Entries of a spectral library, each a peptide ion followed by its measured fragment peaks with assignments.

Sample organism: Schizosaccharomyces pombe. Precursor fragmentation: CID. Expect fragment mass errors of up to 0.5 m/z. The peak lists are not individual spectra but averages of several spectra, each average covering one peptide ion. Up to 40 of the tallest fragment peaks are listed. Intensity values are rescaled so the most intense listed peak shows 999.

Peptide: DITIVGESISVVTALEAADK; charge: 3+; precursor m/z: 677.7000
262.2:132 y2
312.2:97 b3-H2O
333.3:94 y3
404.3:197 y4
425.2:183 b4-H2O
443.2:134 b4
533.3:272 y5
542.3:246 b5
548.9:84 b11-H2O++
607.4:115 b12++
646.4:424 y6
647.4:107 y6 isotope
651.9:112
656.4:102
657.8:150 b13++
659.4:232
660.4:195
661.3:169
663.3:91
665.9:179
669.0:128
684.5:122 b14-H2O++
717.3:276 y7
728.3:95 b7
745.5:532 y15++
746.9:114
750.0:170 b15++
795.1:837 y16++
813.5:91
814.7:114 b16++
818.4:278 y8
819.5:88 y8 isotope
850.1:193 b17++
851.4:215 y17++
876.5:146 b18-H2O++
885.6:327 b18++
892.9:86
902.2:999 y18++
903.0:165
917.4:200 y9
P(correct): 0.99

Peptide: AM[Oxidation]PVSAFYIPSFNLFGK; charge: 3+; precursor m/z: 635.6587
442.1:176 b8++
455.2:848 y8++
498.8:435 b9++
511.9:103 y9++
531.6:51
553.9:58
573.4:104 b6
576.3:61
578.6:89
593.5:52 y10++
594.6:59
597.8:57
599.5:101
600.4:58
604.8:117
609.4:158
661.7:53
720.3:144 b7
722.4:53
735.4:65
745.7:80
771.9:50
778.5:173
780.5:163
783.8:110
787.6:54
794.4:65 y7-H2O
812.4:82 y7
816.8:84
835.0:51 y15-H2O++
838.8:95
839.6:69
844.1:131 y15++
851.7:77
883.4:549 b8
885.4:76
909.4:999 y8
910.5:400 y8 isotope
996.5:345 b9
997.5:142 b9 isotope
P(correct): 0.99